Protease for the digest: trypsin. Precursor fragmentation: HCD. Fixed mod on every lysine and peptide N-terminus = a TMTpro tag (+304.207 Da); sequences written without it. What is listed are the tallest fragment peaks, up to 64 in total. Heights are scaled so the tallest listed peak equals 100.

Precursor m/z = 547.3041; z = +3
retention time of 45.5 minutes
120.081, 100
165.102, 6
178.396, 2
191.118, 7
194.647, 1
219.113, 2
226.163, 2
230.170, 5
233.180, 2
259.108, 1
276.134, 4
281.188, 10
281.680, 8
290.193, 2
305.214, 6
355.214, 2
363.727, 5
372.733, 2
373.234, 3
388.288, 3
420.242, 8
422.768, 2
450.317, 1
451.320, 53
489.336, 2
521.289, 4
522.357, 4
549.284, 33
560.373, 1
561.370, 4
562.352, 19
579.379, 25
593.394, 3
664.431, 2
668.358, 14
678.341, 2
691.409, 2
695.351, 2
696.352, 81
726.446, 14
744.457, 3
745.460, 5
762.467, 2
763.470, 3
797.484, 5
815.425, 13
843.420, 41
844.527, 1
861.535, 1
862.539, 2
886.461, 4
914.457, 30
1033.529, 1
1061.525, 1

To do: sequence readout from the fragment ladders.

With a charge of 3+, the precursor at m/z 547.3041 amounts to 1638.890 Da as a neutral molecule.

y series, C-terminal end first, starting from the mass of water plus a proton (19.018):
y1 451.320: +432.302 = K(+304.21)
y2 579.379: +128.059 = Q
y3 726.446: +147.067 = F
y4 797.484: +71.038 = A
From the last y ion to the intact peptide (MH+): 842.41 = a gap that this step does not resolve

b ions read from the N-terminal end; the starting point is a proton (1.007):
b1 420.242: +419.235 = D with the terminal +304.21
b2 549.284: +129.042 = E
b3 696.352: +147.068 = F
b4 843.420: +147.068 = F
b5 914.457: +71.037 = A
b6 1061.525: +147.068 = F
(MH+ - H2O) less the final b ion: 560.36 = a gap consistent with K(+304.21) + Q

The peptide in the match is DEFFAFQK, at 1638.890 Da by calculation.

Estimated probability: 99%
Peaks accounted for:
120.08: immonium F
191.12: internal FA-CO
219.11: internal FA
226.16: y1++
276.13: internal FQ
281.68: y2-NH3++
290.19: y2++
305.21: tag ion
355.21: y3-NH3++
363.73: y3++
420.24: b1+
451.32: y1+
521.29: a2+
549.28: b2+
561.37: y2-H2O+
562.35: y2-NH3+
579.38: y2+
668.36: a3+
678.34: b3-H2O+
696.35: b3+
726.45: y3+
797.48: y4+
815.43: a4+
843.42: b4+
886.46: a5+
914.46: b5+
1033.53: a6+
1061.53: b6+